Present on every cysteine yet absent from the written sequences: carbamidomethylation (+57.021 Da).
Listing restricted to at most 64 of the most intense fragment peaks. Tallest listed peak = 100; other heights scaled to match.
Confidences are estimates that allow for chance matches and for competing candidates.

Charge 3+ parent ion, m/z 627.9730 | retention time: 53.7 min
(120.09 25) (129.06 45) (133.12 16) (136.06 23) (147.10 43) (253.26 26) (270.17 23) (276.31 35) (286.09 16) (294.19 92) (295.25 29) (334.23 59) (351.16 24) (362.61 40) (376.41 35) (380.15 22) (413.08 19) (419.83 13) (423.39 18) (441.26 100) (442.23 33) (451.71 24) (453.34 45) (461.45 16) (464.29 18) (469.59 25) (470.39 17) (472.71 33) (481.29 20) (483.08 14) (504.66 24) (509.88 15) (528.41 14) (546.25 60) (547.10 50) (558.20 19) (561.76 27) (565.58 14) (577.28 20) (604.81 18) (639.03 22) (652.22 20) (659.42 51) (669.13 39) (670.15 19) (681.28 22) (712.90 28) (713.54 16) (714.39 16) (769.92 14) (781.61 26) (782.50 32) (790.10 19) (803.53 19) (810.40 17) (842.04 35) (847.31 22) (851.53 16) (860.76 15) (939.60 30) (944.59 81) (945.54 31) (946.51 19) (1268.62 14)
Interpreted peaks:
423.39,y_12^3
472.71,y_9^2
528.41,y_5-H2O
546.25,y_5
659.42,y_6
669.13,b_12^2
847.31,y_8
851.53,b_7
944.59,y_9
945.54,y_9 iso1
Ranked matches:
* TPQCQHVSPGMLGSINR | very strong
Elemental formula: C77H128N26O25S2
Theoretical neutral mass: 1880.8985 Da
Precursor mass error: -0.7 ppm
Intensity explained: 20%
Backbone bonds with an ion: 6 of 16
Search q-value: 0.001
Source protein: Mis18-binding protein 1 (MIS18BP1, Q6P0N0)
Organism: Homo sapiens
Precursor neutral mass: 1880.897 Da
Order taken from the database: T1-Q5, H6-V7, G10-M11, G13-R17

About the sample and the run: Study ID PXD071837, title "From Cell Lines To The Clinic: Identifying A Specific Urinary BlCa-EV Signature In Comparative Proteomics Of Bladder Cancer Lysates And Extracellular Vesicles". The origin of the sample is Homo sapiens. Enzymatic digestion was performed using trypsin. Fragment spectra were generated by HCD and measured on Orbitrap Eclipse. Fragment tolerance: 0.5 m/z.